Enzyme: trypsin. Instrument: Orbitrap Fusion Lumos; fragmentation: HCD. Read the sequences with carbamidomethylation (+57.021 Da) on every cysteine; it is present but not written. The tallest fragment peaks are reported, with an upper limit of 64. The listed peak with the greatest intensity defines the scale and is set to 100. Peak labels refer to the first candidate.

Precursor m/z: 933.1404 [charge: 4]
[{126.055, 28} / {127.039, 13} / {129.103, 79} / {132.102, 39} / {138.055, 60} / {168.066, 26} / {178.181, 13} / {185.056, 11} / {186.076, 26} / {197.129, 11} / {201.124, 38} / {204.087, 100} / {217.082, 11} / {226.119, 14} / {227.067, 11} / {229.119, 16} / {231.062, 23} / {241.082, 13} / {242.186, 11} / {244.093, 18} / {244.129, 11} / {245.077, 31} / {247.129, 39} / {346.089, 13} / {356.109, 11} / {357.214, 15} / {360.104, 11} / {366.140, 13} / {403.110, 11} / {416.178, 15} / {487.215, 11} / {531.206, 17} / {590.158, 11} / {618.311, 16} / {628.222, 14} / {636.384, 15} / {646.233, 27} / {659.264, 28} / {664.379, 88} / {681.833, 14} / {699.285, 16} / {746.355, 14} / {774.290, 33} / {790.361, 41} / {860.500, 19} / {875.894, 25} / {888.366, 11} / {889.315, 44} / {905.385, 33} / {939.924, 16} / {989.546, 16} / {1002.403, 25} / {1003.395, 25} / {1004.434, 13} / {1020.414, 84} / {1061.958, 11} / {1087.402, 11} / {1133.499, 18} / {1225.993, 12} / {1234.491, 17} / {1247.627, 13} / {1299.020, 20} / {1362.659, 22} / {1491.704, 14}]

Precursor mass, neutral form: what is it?
The m/z less the proton mass (1.00728), all multiplied by 4, is 3728.532 Da.

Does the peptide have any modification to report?
The answer is no.

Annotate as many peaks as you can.
- 132.102: y1
- 197.129: PV internal
- 217.082: ES internal
- 227.067: ED-H2O internal
- 229.119: y2-H2O
- 231.062: DD internal
- 242.186: b2
- 244.093: DQ internal
- 244.129: KD internal
- 245.077: ED internal
- 247.129: y2
- 346.089: DDD internal
- 357.214: b3
- 360.104: EDD internal
- 403.110: DDGD internal
- 416.178: DGDK internal
- 487.215: DKDQ internal
- 618.311: y5
- 636.384: a6
- 664.379: b6
- 681.833: b12 2+
- 699.285: PVEEED internal
- 746.355: b13 2+
- 790.361: y7
- 860.500: b8
- 875.894: b16 2+
- 888.366: y8-NH3
- 905.385: y8
- 939.924: b17 2+
- 989.546: b9
- 1002.403: y9-H2O
- 1003.395: y9-NH3
- 1020.414: y9
- 1061.958: b19 2+
- 1133.499: y10
- 1225.993: b22-NH3 2+
- 1234.491: b22 2+
- 1247.627: b11
- 1299.020: b23 2+
- 1362.659: b12
- 1491.704: b13

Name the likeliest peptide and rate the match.
LKDLGHPVEEEDESGDQEDDDDEIDDGDKDQDI (98%)

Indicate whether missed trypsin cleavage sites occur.
The number of missed sites is 2: after K2 and K29.

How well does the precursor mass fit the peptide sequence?
Referenced to the computed m/z of 933.1346, the error is +6.2 ppm.